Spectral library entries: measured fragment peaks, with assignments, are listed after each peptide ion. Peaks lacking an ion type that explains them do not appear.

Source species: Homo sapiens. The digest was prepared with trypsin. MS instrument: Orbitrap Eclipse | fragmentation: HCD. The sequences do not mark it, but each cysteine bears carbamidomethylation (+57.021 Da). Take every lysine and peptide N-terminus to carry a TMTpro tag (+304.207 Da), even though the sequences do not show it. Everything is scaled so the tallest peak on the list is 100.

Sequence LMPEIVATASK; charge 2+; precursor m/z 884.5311
```text
	199.107 (4) internal PE-28
	213.159 (2) internal IV
	227.102 (19) internal PE
	243.134 (2) internal EI
	305.214 (36) tag ion
	340.186 (20) internal PEI
	358.143 (8) internal MPE
	390.303 (37) a1
	418.298 (100) b1
	439.255 (7) internal PEIV
	451.320 (24) y1
	471.226 (4) internal MPEI
	510.292 (4) internal PEIVA
	521.343 (11) a2
	538.352 (28) y2
	549.339 (52) b2
	609.389 (12) y3
	710.435 (14) y4
	747.439 (6) a4
	763.465 (3) y5-18
	775.433 (27) b4
	781.473 (18) y5
	860.522 (6) a5
	880.541 (10) y6
	888.516 (17) b5
	987.585 (11) b6
	993.624 (3) y7
	1058.620 (6) b7
	1141.659 (2) b8-18
	1159.670 (3) b8
	1201.708 (2) y9-18
	1219.720 (11) y9
	1350.761 (2) y10
```
Chance of being right: 0.99

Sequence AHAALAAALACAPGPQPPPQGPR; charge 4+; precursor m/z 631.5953
```text
	110.071 (2) imm H
	155.081 (6) internal PG
	157.133 (1) internal AL-28
	169.097 (1) internal AP
	175.119 (2) y1
	185.128 (2) internal AL
	195.113 (1) internal PP
	198.123 (3) internal PQ-28
	204.080 (2) internal AC-28
	214.118 (1) internal AAA
	226.118 (15) internal PQ
	232.075 (2) internal AC
	252.134 (2) internal PGP
	255.145 (1) y2-17
	256.165 (3) internal AAL
	257.159 (16) b2^2
	277.656 (2) y5^2
	283.140 (6) internal GPQ
	292.677 (21) b3^2
	305.214 (2) tag ion
	312.166 (2) y3-17
	323.171 (2) internal PQP
	326.182 (11) y6^2
	327.202 (2) internal AALA
	328.196 (59) b4^2
	329.194 (2) y3
	348.257 (1) a1
	374.709 (11) y7^2
	376.251 (5) b1
	380.193 (13) internal PGPQ
	384.738 (53) b5^2
	420.222 (1) internal PQPP
	420.256 (83) b6^2
	455.775 (100) b7^2
	477.245 (2) internal PGPQP
	478.751 (3) y9-17^2
	487.265 (1) y9^2
	491.294 (76) b8^2
	513.310 (5) b2
	537.278 (2) y5-17
	547.836 (10) b9^2
	554.304 (10) y5
	564.301 (6) y11^2
	583.354 (4) b10^2
	584.348 (4) b3
	634.331 (4) y6-17
	651.357 (17) y6
	655.385 (7) b4
	731.384 (6) y7-17
	748.409 (75) y7
	768.468 (5) b5
	839.505 (4) b6
	859.442 (5) y8-17
	876.467 (4) y8
	910.542 (4) b7
	973.520 (10) y9
	981.579 (4) b8
	1030.542 (9) y10
	1094.665 (2) b9
	1110.569 (2) y11-17
	1127.594 (19) y11
	1165.700 (2) b10
```
Chance of being right: 0.99